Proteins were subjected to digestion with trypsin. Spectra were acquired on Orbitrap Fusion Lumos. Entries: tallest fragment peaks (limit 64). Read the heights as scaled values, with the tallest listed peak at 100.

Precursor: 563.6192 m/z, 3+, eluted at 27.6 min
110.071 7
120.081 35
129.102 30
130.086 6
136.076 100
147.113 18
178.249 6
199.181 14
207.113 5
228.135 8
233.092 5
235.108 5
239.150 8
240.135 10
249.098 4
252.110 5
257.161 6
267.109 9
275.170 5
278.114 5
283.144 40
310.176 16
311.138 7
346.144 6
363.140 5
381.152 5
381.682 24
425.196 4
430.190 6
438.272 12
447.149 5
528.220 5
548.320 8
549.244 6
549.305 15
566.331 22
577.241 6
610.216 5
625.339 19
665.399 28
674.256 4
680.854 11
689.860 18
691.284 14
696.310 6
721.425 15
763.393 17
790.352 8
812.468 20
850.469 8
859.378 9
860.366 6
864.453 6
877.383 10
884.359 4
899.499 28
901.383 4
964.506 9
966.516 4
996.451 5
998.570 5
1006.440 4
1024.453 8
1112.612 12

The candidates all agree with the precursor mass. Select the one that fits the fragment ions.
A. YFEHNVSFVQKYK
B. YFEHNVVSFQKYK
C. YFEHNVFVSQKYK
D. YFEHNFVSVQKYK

Best fit: A
Matched b and y ions per candidate: 19 for A, 15 for B, 15 for C and 15 for D.

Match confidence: 0.99
Fragment ions: imm(H) (110.071) | imm(F) (120.081) | y1-H2O (129.102) | y1-NH3 (130.086) | imm(Y) (136.076) | y1 (147.113) | internal SF-CO (207.113) | internal VQ (228.135) | internal SF (235.108) | internal EH-H2O (249.098) | internal HN (252.110) | internal QK (257.161) | internal EH (267.109) | a2 (283.144) | y2 (310.176) | b2 (311.138) | b5^2+ (346.144) | internal EHN-H2O (363.140) | internal EHN (381.152) | b7-H2O^2+ (430.190) | y3 (438.272) | internal FEHN (528.220) | y4-H2O (548.320) | a4 (549.244) | y4-NH3 (549.305) | y4 (566.331) | b4 (577.241) | y10^2+ (625.339) | y5 (665.399) | b5-NH3 (674.256) | y11-H2O^2+ (680.854) | y11^2+ (689.860) | b5 (691.284) | y12^2+ (763.393) | b6 (790.352) | y6 (812.468) | b7-H2O (859.378) | b7-NH3 (860.366) | b7 (877.383) | y7 (899.499) | y8 (998.570) | b8-H2O (1006.440) | b8 (1024.453) | y9 (1112.612)